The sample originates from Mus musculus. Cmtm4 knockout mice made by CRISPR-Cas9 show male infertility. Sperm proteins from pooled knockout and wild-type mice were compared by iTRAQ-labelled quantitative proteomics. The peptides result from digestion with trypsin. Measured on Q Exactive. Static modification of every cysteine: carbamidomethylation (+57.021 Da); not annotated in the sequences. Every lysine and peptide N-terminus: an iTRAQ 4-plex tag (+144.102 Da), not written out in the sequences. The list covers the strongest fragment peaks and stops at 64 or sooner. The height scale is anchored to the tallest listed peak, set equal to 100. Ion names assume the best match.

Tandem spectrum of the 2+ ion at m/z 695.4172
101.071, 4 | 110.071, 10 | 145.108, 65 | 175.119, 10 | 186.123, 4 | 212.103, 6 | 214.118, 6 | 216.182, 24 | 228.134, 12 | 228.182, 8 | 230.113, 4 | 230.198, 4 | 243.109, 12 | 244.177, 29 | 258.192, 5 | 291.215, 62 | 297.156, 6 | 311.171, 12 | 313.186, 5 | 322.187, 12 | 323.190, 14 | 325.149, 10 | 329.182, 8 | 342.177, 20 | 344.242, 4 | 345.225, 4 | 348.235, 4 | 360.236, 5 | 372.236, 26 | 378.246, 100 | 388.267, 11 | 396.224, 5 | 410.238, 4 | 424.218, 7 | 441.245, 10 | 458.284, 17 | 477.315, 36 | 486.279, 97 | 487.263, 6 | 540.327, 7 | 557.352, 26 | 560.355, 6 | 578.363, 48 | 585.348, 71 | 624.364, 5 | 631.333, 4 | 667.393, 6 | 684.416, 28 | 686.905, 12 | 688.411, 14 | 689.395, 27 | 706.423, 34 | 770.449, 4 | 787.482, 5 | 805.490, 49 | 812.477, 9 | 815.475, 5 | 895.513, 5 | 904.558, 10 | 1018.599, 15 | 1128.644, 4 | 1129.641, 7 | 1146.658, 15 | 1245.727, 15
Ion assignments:
291.215 y1 +K
378.246 y2 +S
477.315 y3 +V
578.363 y4 +T
706.423 y5 +Q
805.490 y6 +V
904.558 y7 +V
1018.599 y8 +N
1146.658 y9 +Q
244.177 b1 +V
372.236 b2 +Q
486.279 b3 +N
585.348 b4 +V
684.416 b5 +V
812.477 b6 +Q
360.236 y2-H2O
560.355 y4-H2O
688.411 y5-H2O
689.395 y5-NH3
787.482 y6-H2O
1128.644 y9-H2O
1129.641 y9-NH3
667.393 b5-NH3
895.513 b7-H2O
216.182 a1
344.242 a2
458.284 a3
557.352 a4
686.905 p-NH3++
186.123 int. NV-CO
212.103 int. QT-H2O
214.118 int. NV
228.134 int. VQ
230.113 int. QT
243.109 int. QN
311.171 int. VQT-H2O
313.186 int. NVV
329.182 int. VQT
342.177 int. QNV
441.245 int. QNVV
101.071 Q immonium
145.108 intact tag
Shortlist: {"VQNVVQTVSK": "99%"}
Mods: only the fixed ones; Chemical formula: C55[13C]6H108N16[15N]2O18; Calculated mass: 1388.8231 Da; Intensity explained: 86%; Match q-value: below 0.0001; Protein's organism: Mus musculus; Stretches of unproven order: none